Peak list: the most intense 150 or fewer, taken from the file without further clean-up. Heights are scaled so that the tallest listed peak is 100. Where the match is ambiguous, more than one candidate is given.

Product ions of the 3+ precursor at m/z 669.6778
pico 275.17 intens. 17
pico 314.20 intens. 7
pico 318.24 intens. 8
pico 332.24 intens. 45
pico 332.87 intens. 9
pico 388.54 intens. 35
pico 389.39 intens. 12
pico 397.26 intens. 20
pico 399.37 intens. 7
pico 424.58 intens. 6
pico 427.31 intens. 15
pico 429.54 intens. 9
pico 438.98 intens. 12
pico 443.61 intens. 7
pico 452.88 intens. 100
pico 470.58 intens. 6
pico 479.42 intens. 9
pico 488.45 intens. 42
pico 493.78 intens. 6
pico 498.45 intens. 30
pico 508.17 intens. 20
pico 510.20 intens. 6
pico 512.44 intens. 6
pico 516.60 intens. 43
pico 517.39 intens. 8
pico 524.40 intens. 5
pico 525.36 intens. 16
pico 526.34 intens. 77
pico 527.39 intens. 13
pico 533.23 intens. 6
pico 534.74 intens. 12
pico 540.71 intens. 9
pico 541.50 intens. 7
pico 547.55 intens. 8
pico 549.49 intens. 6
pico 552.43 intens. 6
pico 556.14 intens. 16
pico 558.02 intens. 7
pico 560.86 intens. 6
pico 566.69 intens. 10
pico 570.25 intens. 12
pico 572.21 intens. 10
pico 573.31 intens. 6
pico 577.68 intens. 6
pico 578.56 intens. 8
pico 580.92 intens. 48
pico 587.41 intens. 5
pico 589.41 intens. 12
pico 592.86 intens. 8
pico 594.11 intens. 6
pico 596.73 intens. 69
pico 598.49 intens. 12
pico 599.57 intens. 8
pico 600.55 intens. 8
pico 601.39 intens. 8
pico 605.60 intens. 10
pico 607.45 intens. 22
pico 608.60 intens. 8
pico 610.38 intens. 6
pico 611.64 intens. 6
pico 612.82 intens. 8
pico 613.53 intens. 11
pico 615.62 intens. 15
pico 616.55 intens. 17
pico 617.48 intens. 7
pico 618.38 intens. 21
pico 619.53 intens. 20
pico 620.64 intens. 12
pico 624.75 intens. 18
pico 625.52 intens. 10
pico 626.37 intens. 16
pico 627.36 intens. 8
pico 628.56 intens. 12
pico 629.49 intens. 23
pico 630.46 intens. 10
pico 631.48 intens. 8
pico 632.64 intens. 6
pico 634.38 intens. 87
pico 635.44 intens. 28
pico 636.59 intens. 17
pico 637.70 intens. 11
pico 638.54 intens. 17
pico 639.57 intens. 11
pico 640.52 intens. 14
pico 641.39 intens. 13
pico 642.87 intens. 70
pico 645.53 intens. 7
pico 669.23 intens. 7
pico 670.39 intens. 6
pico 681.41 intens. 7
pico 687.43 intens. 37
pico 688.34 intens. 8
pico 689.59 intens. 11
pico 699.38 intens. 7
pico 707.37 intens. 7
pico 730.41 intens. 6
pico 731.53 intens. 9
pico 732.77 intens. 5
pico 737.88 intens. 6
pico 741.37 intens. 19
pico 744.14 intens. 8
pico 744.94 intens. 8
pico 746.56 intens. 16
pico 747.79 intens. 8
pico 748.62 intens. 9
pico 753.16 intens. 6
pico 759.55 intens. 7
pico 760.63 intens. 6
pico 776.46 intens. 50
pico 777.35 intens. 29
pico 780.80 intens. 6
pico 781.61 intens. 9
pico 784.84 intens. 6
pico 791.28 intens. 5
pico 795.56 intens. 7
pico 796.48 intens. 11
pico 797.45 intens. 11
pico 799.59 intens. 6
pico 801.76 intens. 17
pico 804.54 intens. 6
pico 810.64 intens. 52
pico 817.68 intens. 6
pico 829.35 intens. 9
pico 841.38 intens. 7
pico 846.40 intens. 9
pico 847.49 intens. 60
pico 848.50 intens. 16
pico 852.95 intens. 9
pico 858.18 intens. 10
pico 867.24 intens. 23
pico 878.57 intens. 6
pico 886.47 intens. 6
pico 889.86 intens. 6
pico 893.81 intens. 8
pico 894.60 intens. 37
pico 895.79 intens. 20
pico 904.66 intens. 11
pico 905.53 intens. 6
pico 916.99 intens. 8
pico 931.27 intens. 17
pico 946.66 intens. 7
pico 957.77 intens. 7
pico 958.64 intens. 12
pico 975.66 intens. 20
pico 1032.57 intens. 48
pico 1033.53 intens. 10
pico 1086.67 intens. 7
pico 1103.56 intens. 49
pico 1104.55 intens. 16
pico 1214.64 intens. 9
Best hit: [Formyl]-REIVHIQAGQC[Carbamidomethyl]GNQIGAK, 40%; alternatively [Formyl]-REIVHLQAGQC[Carbamidomethyl]GNQIGAK, 40%
Ions assigned (best match): 275.17: y3, 314.20: b2, 332.24: b5++, 399.37: a3, 427.31: b3, 452.88: b7++, 488.45: y9++ or b8++, 526.34: b4, 527.39: b4 isotope, 552.43: y11++, 580.92: b10++, 616.55: y12++, 630.46: y6, 687.43: y7, 688.34: y7 isotope, 689.59: b12++, 741.37: y14++, 746.56: b13++, 776.46: b6, 777.35: b6 isotope, 810.64: b14++, 847.49: y8, 848.50: y8 isotope, 867.24: b15++, 931.27: b17++, 975.66: b8 or y9, 1032.57: y10 or b9, 1103.56: y11, 1104.55: y11 isotope

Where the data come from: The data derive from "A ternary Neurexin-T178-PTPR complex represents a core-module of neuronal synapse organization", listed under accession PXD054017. The study covers Mus musculus and Rattus norvegicus. Sample details: material: brain membrane fraction; treatment: affinity purification with anti-RTN4R; method: Orbitrap Elite, CID top10. For digestion, trypsin was used. Fragment m/z values are accurate only to about 0.5.